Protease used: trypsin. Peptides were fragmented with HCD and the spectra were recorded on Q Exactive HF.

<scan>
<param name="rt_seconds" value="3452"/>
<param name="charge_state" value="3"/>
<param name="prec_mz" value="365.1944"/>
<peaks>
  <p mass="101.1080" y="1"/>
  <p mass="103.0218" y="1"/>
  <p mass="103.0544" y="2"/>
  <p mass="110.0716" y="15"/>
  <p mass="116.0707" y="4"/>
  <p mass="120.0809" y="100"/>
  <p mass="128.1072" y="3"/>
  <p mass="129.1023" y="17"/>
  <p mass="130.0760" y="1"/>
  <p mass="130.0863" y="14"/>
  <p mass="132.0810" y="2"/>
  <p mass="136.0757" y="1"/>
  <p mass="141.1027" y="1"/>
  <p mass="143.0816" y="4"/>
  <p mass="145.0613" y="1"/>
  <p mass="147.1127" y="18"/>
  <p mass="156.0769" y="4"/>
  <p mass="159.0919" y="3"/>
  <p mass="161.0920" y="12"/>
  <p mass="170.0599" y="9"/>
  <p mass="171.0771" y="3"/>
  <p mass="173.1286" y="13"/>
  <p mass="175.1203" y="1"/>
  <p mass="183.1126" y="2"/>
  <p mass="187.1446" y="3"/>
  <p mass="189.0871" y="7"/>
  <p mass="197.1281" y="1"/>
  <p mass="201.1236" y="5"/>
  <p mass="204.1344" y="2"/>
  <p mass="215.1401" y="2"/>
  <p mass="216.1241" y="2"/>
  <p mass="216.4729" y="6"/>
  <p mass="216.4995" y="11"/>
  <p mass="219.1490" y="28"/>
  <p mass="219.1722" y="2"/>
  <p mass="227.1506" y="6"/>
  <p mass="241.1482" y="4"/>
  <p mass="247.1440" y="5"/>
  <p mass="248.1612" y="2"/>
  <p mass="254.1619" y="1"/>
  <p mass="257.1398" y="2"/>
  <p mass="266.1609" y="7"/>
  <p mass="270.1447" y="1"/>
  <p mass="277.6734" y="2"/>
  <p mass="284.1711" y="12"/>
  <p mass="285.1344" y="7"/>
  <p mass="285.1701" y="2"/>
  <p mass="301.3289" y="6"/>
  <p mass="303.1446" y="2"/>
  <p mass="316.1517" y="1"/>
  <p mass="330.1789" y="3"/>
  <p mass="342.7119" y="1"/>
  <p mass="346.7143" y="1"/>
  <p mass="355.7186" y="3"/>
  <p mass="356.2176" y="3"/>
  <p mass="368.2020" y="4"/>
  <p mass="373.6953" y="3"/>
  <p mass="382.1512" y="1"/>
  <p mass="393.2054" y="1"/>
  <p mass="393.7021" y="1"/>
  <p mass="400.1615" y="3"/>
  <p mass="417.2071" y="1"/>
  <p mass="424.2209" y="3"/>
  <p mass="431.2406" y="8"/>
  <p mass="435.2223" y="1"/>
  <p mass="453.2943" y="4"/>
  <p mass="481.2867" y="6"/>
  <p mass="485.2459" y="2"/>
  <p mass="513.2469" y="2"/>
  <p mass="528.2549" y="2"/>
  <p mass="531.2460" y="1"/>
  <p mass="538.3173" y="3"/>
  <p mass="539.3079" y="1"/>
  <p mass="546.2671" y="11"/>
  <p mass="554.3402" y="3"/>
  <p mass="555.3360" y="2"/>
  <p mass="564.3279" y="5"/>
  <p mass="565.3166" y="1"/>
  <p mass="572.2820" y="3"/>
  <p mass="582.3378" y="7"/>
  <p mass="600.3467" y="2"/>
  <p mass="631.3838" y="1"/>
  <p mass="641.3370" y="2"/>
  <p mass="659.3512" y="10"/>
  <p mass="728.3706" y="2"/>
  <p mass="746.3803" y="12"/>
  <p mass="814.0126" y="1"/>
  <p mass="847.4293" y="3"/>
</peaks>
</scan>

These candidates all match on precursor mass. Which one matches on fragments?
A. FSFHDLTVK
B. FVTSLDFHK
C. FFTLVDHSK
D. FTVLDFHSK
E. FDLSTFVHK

B, FVTSLDFHK. Ion matches (b and y): 1 for A, 13 for B, 1 for C, 3 for D and 2 for E.

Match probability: 99%
Ions assigned:
101.1080  K immonium
110.0716  H immonium
120.0809  F immonium
129.1023  y1-H2O
130.0863  y1-NH3
147.1127  y1
161.0920  TS-CO internal
171.0771  TS-H2O internal
173.1286  VT-CO internal
183.1126  VT-H2O internal
189.0871  TS internal
201.1236  VT internal
216.1241  y3++
219.1490  a2
247.1440  b2
257.1398  FH-CO internal
266.1609  y2-H2O
284.1711  y2
285.1344  FH internal
316.1517  SLD internal
330.1789  y5++
373.6953  y6++
400.1615  DFH internal
424.2209  y7++
431.2406  y3
435.2223  b4
513.2469  LDFH internal
528.2549  y4-H2O
546.2671  y4
641.3370  y5-H2O
659.3512  y5
728.3706  y6-H2O
746.3803  y6
847.4293  y7